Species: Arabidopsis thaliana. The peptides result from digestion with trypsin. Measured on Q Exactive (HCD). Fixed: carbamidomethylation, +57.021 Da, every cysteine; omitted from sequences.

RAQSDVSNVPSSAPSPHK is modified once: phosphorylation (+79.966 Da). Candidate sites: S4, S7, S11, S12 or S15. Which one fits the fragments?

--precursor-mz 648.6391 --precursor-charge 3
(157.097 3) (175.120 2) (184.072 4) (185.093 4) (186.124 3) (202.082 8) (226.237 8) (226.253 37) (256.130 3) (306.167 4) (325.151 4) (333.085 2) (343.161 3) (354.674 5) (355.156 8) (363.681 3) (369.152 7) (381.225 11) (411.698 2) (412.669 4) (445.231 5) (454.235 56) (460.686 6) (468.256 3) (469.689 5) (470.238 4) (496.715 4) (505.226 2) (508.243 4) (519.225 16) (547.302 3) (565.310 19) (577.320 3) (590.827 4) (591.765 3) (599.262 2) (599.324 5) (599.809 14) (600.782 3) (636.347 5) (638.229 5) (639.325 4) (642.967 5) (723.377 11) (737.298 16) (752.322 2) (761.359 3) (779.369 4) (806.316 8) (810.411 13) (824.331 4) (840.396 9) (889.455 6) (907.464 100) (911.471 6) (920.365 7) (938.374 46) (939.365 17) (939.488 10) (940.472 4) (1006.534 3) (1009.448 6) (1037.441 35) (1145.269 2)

Judged by b6^2 at 369.152, b5 at 638.229 and b6 at 737.298, the fit is to S4 and not to S7. With the modification on S4 there is a fit to y9^2 at 454.235, y9 at 907.464 and b8 at 938.374; with it on S11 there is not. Putting the modification on S4 matches y9^2 at 454.235, y9 at 907.464 and b8 at 938.374; putting it on S12 does not. The modification is placed on S4, which gives RAQS(ph)DVSNVPSSAPSPHK.

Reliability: near certain, 99%
Interpreted peaks: 381.225 (y3); 468.256 (y4); 565.310 (y5); 636.347 (y6); 723.377 (y7); 810.411 (y8); 907.464 (y9); 454.235 (y9^2); 1006.534 (y10); 638.229 (b5); 737.298 (b6); 369.152 (b6^2); 824.331 (b7); 412.669 (b7^2); 938.374 (b8); 469.689 (b8^2); 1037.441 (b9); 519.225 (b9^2); 547.302 (y5-H2O); 889.455 (y9-H2O); 445.231 (y9-H2O^2); 639.325 (b6-H3PO4); 806.316 (b7-H2O); 363.681 (b7-H3PO4^2); 840.396 (b8-H3PO4); 920.365 (b8-H2O); 460.686 (b8-H2O^2); 470.238 (b9-H3PO4^2); 1009.448 (a9); 642.967 (parent-NH3^3); 157.097 (internal-PS-CO); 184.072 (internal-SN-H2O); 185.093 (internal-PS); 202.082 (internal-SN); 256.130 (internal-SAP); 343.161 (internal-PSSA)